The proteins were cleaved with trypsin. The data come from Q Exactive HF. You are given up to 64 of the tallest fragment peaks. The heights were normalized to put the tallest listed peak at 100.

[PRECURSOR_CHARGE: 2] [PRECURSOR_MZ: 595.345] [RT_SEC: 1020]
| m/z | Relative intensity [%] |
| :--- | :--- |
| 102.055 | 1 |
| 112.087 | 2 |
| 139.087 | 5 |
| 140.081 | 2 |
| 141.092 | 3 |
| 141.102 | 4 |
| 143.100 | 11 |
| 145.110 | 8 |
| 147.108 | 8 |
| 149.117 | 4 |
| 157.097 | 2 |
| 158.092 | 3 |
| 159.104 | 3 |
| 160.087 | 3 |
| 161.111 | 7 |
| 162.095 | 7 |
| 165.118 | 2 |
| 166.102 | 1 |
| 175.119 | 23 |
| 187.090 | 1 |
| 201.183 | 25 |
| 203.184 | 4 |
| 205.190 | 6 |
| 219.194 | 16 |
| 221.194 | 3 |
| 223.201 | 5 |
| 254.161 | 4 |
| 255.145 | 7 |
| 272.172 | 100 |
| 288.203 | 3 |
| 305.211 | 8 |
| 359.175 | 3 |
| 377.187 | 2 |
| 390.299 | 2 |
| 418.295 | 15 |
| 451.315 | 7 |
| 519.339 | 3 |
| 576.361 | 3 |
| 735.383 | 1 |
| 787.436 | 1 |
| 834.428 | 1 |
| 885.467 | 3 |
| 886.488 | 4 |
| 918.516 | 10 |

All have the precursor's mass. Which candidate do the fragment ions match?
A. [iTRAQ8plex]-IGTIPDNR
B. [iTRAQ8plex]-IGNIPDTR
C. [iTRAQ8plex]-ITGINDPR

[iTRAQ8plex]-ITGINDPR (C).

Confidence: 0.99
Fragment annotation: Imm-R-NH3 = 112.087, y1-NH3 = 158.092, y1 = 175.119, y2-H2O = 254.161, y2-NH3 = 255.145, y2 = 272.172, tag ion = 305.211, a1 = 390.299, b1 = 418.295, b2 = 519.339, b3 = 576.361, b6 = 918.516